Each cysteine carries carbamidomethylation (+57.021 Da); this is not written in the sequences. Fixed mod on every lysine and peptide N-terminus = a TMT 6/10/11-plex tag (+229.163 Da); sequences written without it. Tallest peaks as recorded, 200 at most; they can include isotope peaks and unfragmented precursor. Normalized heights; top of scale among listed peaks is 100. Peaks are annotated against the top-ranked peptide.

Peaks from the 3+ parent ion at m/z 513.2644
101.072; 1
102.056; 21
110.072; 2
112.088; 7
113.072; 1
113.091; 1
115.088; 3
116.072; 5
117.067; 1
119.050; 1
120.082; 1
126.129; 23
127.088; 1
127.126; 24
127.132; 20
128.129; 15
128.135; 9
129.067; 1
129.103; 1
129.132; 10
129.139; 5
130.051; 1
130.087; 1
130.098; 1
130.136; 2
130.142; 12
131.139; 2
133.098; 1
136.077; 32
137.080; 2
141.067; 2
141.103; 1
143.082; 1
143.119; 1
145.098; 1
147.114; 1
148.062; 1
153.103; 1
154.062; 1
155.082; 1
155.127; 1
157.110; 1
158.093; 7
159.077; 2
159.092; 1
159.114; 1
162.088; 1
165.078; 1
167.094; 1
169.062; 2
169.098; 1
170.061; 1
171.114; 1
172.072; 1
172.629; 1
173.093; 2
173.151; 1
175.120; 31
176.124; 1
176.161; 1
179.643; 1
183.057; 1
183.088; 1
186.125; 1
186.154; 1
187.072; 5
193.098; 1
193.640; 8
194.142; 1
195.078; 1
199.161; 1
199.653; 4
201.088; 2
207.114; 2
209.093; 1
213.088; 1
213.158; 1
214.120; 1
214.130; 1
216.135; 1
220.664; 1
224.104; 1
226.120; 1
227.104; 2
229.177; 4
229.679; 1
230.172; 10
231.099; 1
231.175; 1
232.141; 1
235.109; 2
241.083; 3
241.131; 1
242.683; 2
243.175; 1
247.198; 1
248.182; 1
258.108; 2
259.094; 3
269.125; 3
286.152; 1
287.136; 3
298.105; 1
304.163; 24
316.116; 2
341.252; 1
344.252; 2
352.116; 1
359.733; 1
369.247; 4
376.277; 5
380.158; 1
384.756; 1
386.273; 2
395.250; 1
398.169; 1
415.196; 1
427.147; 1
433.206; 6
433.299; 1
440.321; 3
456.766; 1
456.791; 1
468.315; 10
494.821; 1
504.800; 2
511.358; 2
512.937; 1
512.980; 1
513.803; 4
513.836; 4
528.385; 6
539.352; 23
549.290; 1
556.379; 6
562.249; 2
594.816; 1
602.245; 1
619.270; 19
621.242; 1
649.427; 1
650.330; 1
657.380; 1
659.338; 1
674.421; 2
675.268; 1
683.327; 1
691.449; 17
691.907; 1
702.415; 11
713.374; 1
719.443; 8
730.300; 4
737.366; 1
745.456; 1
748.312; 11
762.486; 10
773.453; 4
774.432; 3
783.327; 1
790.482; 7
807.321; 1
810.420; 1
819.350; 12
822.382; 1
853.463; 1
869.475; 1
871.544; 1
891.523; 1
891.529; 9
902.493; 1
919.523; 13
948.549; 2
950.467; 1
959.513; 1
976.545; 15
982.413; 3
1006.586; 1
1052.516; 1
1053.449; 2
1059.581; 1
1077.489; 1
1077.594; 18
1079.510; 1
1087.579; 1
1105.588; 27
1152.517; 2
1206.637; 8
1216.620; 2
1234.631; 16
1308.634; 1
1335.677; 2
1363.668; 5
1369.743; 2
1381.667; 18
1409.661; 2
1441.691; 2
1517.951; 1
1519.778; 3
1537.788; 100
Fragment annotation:
- 175.120: y1+ +R
- 304.163: y2+ +E
- 433.206: y3+ +E
- 562.249: y4+ +E
- 619.270: y5+ +G
- 748.312: y6+ +E
- 819.350: y7+ +A
- 982.413: y8+ +Y
- 1053.449: y9+ +A
- 1152.517: y10+ +V
- 386.273: b1+ +R
- 193.640: b1++
- 243.175: b2++ +V
- 556.379: b3+ +A
- 719.443: b4+ +Y
- 790.482: b5+ +A
- 919.523: b6+ +E
- 976.545: b7+ +G
- 1105.588: b8+ +E
- 1234.631: b9+ +E
- 1363.668: b10+ +E
- 157.110: y1-H2O+
- 158.093: y1-NH3+
- 286.152: y2-H2O+
- 287.136: y2-NH3+
- 415.196: y3-H2O+
- 602.245: y5-NH3+
- 730.300: y6-H2O+
- 468.315: b2-NH3+
- 539.352: b3-NH3+
- 702.415: b4-NH3+
- 773.453: b5-NH3+
- 902.493: b6-NH3+
- 959.513: b7-NH3+
- 1087.579: b8-H2O+
- 1216.620: b9-H2O+
- 528.385: a3+
- 691.449: a4+
- 762.486: a5+
- 891.529: a6+
- 948.549: a7+
- 1077.594: a8+
- 1206.637: a9+
- 1335.677: a10+
- 1537.788: p+
- 143.119: internal-VA-CO
- 159.077: internal-EG-CO
- 169.062: internal-EG-H2O
- 171.114: internal-VA
- 173.093: internal-AE-CO
- 187.072: internal-EG
- 201.088: internal-AE
- 207.114: internal-AY-CO
- 231.099: internal-EE-CO
- 235.109: internal-AY
- 241.083: internal-EE-H2O
- 258.108: internal-AEG
- 259.094: internal-EE
- 298.105: internal-EGE-H2O
- 316.116: internal-EGE
- 102.056: Imm-E
- 112.088: Imm-R-NH3
- 136.077: Imm-Y
- 230.172: tag ion
- 126.129: reporter ion
- 127.126: reporter ion
- 127.132: reporter ion
- 128.129: reporter ion
- 128.135: reporter ion
- 129.132: reporter ion
- 129.139: reporter ion
- 130.136: reporter ion
- 130.142: reporter ion
- 131.139: reporter ion
- 113.091: Imm-R-NH3 13C
- 137.080: Imm-Y 13C
- 176.124: y1+ 13C
- 194.142: b1++ 13C
- 231.175: tag ion 13C
Best hit: RVAYAEGEEER
Reliability: 0.99
Modified residues: only the fixed ones
Elemental formula: C62[13C]4H105N18[15N]O23
Calculated mass: 1536.7735 Da
Error: -1.4 ppm
Share of listed intensity explained: 81%
Bond coverage: 10 of 10
Species: Cupriavidus necator
Neutral mass: 1536.771 Da
Order not shown by the fragments: none

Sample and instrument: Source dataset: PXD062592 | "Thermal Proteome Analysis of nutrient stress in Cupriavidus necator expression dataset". Source organism: Cupriavidus necator H16. Digestion of the proteins employed trypsin. The measurements were made on Q Exactive. Processing: isotope clusters collapsed and converted to charge 1; other peaks left as measured.